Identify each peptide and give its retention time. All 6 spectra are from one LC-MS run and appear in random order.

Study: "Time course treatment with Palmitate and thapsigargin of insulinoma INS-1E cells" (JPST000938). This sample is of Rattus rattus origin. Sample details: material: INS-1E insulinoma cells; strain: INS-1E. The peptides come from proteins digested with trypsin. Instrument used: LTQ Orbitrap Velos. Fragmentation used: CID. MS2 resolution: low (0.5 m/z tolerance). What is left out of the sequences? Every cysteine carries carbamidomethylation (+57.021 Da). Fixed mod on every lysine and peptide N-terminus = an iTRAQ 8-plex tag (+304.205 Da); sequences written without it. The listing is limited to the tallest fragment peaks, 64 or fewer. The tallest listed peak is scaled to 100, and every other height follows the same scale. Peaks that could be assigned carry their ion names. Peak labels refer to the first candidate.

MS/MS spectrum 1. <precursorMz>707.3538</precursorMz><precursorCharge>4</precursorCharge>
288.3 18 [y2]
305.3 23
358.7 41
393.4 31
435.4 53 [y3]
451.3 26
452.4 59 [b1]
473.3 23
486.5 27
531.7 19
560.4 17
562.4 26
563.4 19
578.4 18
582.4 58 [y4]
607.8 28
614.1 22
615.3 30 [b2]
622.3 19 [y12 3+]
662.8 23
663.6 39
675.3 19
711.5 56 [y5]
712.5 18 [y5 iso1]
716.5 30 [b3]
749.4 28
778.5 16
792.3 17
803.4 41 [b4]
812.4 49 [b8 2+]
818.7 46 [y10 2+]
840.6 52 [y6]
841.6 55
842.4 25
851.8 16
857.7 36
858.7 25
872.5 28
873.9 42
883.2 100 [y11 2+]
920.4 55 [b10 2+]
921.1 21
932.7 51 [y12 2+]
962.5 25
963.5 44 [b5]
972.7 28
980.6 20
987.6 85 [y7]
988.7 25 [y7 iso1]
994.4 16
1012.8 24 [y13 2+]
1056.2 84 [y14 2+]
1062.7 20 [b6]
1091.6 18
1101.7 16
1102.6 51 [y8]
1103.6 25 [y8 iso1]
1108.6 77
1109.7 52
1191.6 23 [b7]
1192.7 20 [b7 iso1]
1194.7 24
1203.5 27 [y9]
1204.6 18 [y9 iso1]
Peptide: M(ox)YTSCVEKTDFEEFFLR, probability 0.99
RT: 56.8 min

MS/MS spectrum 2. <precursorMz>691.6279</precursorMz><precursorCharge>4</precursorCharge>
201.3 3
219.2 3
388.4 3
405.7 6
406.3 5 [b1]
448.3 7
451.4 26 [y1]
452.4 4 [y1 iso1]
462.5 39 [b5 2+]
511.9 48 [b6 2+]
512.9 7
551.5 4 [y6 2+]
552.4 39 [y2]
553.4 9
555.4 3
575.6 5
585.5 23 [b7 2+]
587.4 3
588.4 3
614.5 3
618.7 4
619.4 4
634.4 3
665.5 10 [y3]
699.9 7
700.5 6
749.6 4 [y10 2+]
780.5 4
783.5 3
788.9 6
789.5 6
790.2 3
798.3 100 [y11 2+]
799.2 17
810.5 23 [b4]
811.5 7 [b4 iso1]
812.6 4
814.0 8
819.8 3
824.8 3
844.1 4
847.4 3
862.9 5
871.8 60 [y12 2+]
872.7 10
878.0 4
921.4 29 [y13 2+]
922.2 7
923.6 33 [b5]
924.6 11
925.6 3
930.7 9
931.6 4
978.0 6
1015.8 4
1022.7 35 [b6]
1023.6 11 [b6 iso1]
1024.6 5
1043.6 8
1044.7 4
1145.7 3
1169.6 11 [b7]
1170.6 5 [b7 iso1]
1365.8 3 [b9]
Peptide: TM(ox)EQIVFPVPSICEFLTK, probability 0.99
RT: 64.8 min

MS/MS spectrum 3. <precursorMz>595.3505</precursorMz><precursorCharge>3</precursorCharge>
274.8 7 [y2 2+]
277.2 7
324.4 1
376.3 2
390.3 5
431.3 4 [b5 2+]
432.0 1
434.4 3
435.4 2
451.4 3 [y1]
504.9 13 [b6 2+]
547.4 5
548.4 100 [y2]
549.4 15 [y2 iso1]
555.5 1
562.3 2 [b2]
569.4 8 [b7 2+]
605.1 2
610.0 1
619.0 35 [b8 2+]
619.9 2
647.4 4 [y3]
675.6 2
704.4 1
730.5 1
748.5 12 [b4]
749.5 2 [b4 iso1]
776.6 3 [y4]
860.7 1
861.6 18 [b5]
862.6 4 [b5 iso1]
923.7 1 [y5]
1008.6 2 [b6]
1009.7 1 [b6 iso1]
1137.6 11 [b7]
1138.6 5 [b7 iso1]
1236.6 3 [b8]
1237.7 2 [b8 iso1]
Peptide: EQSVLFEVPK, probability 0.99
RT: 48.6 min

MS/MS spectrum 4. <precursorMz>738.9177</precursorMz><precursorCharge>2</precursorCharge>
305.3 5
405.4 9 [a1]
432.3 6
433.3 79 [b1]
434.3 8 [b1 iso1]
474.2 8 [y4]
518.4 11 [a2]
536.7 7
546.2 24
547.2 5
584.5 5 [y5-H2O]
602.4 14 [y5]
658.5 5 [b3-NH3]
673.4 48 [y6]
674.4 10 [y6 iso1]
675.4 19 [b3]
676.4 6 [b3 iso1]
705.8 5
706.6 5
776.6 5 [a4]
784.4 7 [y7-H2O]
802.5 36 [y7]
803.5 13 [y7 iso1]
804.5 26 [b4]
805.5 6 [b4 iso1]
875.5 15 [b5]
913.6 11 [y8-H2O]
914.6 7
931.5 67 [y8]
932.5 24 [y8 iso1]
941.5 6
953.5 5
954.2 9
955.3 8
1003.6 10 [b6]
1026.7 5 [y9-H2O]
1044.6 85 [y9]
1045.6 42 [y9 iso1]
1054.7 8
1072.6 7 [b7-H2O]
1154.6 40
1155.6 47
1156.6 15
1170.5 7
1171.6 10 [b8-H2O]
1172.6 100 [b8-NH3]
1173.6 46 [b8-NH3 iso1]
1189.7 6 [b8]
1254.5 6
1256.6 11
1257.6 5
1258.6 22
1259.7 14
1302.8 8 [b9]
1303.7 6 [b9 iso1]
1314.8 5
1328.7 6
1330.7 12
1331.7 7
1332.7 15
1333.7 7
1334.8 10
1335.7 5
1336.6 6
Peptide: QIEEAQSVLR, probability 0.99
RT: 42.3 min

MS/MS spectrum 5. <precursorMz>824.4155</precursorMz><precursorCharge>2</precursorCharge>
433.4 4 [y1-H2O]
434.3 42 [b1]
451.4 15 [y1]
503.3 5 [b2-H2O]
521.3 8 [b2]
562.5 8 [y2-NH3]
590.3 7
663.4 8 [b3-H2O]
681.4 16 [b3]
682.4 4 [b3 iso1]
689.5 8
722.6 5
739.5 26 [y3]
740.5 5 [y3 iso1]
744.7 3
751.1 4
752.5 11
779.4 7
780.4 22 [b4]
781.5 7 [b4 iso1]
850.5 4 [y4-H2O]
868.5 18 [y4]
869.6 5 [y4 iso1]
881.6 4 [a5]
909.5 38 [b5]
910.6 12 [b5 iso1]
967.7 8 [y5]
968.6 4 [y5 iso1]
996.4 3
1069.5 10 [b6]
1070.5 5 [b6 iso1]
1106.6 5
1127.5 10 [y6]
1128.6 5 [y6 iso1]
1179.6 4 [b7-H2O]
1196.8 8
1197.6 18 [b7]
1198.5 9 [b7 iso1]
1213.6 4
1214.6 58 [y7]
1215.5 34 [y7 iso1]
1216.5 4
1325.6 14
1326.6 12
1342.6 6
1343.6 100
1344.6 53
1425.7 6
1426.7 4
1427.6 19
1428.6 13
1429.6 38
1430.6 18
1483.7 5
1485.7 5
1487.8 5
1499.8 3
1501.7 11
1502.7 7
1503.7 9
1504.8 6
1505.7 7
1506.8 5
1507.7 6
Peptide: ESCVECQK, probability 0.99
RT: 14.6 min

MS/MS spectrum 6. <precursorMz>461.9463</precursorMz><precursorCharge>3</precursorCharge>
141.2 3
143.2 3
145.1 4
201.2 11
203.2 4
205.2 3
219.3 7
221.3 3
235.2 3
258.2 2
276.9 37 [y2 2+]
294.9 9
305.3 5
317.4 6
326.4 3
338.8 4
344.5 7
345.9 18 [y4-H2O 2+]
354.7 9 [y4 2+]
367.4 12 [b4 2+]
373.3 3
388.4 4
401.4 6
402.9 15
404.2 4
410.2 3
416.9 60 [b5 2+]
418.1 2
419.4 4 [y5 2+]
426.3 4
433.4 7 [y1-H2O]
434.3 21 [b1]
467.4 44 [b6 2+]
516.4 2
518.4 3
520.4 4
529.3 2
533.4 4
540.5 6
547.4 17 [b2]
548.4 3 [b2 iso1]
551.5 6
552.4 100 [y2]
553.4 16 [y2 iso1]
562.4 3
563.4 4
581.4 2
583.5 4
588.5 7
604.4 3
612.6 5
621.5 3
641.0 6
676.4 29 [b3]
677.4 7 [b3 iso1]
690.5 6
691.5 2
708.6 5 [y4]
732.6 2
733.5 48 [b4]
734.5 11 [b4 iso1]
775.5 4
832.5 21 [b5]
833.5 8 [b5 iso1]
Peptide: EIEGVTK, probability 0.98
RT: 31.0 min